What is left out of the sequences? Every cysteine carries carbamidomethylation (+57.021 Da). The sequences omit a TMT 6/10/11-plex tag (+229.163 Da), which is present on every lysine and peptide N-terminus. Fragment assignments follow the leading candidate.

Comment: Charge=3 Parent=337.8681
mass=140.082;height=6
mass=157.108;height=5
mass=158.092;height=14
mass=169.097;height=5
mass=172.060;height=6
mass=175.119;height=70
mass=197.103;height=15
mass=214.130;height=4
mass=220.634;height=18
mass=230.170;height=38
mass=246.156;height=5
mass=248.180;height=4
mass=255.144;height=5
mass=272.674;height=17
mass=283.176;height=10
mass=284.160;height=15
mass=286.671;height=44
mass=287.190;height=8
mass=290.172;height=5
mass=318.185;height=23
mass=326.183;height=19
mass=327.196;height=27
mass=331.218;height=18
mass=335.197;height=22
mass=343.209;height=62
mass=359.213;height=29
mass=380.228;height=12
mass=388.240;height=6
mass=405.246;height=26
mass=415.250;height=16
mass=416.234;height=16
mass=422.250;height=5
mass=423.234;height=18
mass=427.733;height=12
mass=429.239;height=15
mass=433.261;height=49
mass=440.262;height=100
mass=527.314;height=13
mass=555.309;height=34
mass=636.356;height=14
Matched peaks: 175.12: y1 +R, 246.16: y2 +A, 343.21: y3 +P, 440.26: y4 +P, 220.63: y4++, 327.20: y6++ +GR, 359.21: b1 +E, 416.23: b2 +G, 286.67: b3++ +R, 335.20: b4++ +P, 157.11: y1-H2O, 158.09: y1-NH3, 326.18: y3-NH3, 422.25: y4-H2O, 423.23: y4-NH3, 290.17: y5-NH3++, 636.36: y6-NH3, 555.31: b3-NH3, 331.22: a1, 388.24: a2, 169.10: internal PA, 214.13: internal GR, 230.17: intact tag
Ranking:
1) EGRPPAR, probability 0.99
Mods: only the fixed ones
Chemical formula: C40[13C]4H75N14[15N]O12
Monoisotopic mass: 1010.5824 Da
Precursor error: +0.1 ppm
Share of listed intensity explained: 70%
Bonds covered: 6 of 6
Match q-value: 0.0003
Measured neutral mass: 1010.582 Da

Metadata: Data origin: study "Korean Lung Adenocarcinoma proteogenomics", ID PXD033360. Organism(s): Homo sapiens. Digestion was done with trypsin. Mass spectrometer: Q Exactive. Fragmentation method: HCD.